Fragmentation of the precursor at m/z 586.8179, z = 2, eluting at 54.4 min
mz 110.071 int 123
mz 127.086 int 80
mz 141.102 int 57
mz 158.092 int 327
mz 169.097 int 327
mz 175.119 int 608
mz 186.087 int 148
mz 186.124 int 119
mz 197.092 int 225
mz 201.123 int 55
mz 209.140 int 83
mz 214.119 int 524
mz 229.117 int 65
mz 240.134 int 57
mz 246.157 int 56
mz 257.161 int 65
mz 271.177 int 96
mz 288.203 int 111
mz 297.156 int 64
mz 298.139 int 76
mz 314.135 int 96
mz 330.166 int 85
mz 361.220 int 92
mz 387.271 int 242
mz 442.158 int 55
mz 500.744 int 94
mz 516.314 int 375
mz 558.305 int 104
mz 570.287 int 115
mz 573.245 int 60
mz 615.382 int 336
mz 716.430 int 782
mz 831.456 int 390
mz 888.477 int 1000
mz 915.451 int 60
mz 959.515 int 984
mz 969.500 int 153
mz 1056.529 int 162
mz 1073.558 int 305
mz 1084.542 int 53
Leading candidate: VNAGDTVEVLR
How sure: 0.99
PTMs: none
Elemental formula: C49H85N15O18
Calculated mass: 1171.6197 Da
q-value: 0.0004
Protein's organism: Haloferax volcanii
Residues whose order the peaks leave open: none
Fragment assignments: y1-NH3 = 158.092, y1 = 175.119, internal NA = 186.087, a2 = 186.124, b2-NH3 = 197.092, internal TV = 201.123, b2 = 214.119, internal VE = 229.117, a3 = 257.161, y2-NH3 = 271.177, y2 = 288.203, internal TVE = 330.166, y3 = 387.271, y4 = 516.314, y5 = 615.382, y6 = 716.430, y7 = 831.456, y8 = 888.477, y9 = 959.515, y10-NH3 = 1056.529, y10 = 1073.558

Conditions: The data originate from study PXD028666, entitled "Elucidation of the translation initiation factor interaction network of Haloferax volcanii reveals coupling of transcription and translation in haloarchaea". Organism of origin: Haloferax volcanii. The sample: material: cytoplasmic extract, nickel affinity eluate; extract: His6-tag co-affinity isolation, tryptic digest. The enzyme used for digestion was trypsin. Instrument used: LTQ Orbitrap Velos. Fragmentation used: HCD.